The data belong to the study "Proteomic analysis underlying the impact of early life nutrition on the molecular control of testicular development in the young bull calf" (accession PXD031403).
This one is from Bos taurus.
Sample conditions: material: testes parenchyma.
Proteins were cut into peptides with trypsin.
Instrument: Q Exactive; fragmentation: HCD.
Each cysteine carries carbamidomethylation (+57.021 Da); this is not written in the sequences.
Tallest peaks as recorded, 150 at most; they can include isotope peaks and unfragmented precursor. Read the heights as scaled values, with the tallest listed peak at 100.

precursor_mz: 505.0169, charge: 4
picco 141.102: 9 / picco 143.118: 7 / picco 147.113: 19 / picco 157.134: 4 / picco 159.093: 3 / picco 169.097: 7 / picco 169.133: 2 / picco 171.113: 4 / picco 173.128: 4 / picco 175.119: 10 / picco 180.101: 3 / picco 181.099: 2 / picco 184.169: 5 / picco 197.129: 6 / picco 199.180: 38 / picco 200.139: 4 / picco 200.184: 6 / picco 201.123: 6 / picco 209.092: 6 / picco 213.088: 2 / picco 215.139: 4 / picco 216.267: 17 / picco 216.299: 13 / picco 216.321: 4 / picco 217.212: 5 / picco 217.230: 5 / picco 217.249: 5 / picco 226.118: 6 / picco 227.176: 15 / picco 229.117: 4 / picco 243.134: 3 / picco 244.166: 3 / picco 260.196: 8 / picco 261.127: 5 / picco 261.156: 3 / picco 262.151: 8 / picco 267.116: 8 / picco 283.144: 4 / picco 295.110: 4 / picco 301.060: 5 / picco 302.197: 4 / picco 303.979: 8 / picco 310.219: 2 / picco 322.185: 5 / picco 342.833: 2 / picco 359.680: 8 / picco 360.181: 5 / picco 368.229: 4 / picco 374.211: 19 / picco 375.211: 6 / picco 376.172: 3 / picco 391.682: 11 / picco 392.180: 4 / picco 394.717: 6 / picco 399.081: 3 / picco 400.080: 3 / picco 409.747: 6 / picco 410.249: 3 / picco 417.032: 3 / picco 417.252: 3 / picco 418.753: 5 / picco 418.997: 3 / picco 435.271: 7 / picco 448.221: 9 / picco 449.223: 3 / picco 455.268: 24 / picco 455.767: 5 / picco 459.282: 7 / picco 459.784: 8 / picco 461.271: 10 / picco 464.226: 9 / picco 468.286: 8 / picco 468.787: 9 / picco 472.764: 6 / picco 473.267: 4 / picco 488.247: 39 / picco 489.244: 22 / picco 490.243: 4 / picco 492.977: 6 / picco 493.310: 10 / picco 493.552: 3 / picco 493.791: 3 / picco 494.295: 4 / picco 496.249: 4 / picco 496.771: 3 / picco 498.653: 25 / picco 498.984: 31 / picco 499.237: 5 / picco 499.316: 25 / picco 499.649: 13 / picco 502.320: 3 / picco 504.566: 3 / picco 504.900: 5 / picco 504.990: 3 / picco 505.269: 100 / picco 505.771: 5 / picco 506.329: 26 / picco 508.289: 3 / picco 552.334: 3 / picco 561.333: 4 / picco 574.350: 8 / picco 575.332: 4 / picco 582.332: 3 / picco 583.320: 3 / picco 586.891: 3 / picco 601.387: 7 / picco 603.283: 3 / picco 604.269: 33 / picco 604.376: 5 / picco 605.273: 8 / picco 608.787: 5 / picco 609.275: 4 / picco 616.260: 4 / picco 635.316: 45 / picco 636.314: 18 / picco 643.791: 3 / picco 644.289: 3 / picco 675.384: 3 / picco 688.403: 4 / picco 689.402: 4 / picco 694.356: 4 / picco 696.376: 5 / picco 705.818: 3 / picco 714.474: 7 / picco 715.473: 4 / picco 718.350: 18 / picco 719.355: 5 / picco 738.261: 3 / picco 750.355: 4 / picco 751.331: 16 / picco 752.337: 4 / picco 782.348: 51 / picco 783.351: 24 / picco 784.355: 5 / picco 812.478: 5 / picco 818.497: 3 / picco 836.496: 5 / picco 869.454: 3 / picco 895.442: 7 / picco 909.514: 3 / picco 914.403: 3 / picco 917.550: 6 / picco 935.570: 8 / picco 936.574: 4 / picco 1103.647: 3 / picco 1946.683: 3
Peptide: KVTHAVVTVPAYFN[Deamidated]DAQR
How sure: high, 99%
Chemical formula: C91H141N25O27
Theoretical neutral mass: 2016.0429 Da
Error: -2.2 ppm
Bonds covered: 10 of 17
Precursor neutral mass: 2016.038 Da
Residues the ladder does not order: K1-V2, T3-V7, P10-A11, A16-Q17
Ion assignments: 175.119 [y1], 374.211 [y3], 489.244 [y4], 604.269 [y5], 751.331 [y6], 376.172 [y6^2], 914.403 [y7], 895.442 [y16^2], 368.229 [b7^2], 836.496 [b8], 418.753 [b8^2], 935.570 [b9], 468.286 [b9^2], 1103.647 [b11], 552.334 [b11^2], 818.497 [b8-H2O], 409.747 [b8-H2O^2], 917.550 [b9-H2O], 459.282 [b9-H2O^2], 375.211 [y3 13C], 410.249 [b8-H2O^2 13C], 459.784 [b9-H2O^2 13C], 468.787 [b9^2 13C], 490.243 [y4 13C], 605.273 [y5 13C], 752.337 [y6 13C], 936.574 [b9 13C]